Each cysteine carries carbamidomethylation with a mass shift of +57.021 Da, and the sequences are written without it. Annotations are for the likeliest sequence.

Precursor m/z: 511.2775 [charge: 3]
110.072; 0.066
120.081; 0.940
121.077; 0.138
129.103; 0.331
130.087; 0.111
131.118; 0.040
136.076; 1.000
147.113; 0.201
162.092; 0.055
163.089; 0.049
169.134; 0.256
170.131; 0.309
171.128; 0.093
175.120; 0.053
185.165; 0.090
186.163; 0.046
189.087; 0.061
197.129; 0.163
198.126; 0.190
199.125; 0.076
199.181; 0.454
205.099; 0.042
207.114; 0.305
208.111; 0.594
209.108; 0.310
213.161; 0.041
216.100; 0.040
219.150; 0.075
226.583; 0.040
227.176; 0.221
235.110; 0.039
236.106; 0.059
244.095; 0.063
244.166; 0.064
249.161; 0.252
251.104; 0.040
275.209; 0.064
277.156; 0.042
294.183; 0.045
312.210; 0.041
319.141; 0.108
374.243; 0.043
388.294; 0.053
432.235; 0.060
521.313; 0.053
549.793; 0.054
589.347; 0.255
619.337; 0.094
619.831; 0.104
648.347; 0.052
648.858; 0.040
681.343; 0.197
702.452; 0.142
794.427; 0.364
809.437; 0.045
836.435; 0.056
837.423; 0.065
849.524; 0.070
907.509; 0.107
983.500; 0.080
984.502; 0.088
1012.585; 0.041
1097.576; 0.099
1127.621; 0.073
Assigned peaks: 147.113 -> y1, 275.209 -> y2, 388.294 -> y3, 702.452 -> y6, 849.524 -> y7, 1012.585 -> y8, 1127.621 -> y9, 277.156 -> b2, 129.103 -> y1-18, 130.087 -> y1-17, 619.337 -> y10-18(2+), 619.831 -> y10-17(2+), 249.161 -> a2, 120.081 -> imm(F), 136.076 -> imm(Y)
Proposed peptides:
#1 YLQDYFSNILKK | 0.99
Modified residues: none | Molecular formula: C73H110N16O20 | Calculated monoisotopic mass: 1530.8082 Da | Precursor mass error: +1.6 ppm | Intensity explained: 37% | Bond coverage: 8 of 11 | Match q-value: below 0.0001 | Neutral mass: 1530.811 Da | Residues whose order the peaks leave open: Y1-L2, S7-I9
Further peaks fit a co-eluting peptide: ILICFNLK [z=2] - 227.176 -> b2, 374.243 -> y3, 521.313 -> y4, 681.343 -> y5, 794.427 -> y6, 907.509 -> y7

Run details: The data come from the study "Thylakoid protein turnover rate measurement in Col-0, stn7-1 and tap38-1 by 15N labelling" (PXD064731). The origin of the sample is Arabidopsis thaliana. Recorded for this sample: strain: Col-0; genotype: wild type; treatment: 15N metabolic labelling. Digestion protease: trypsin. MS/MS on Orbitrap Exploris 240, fragmentation by HCD.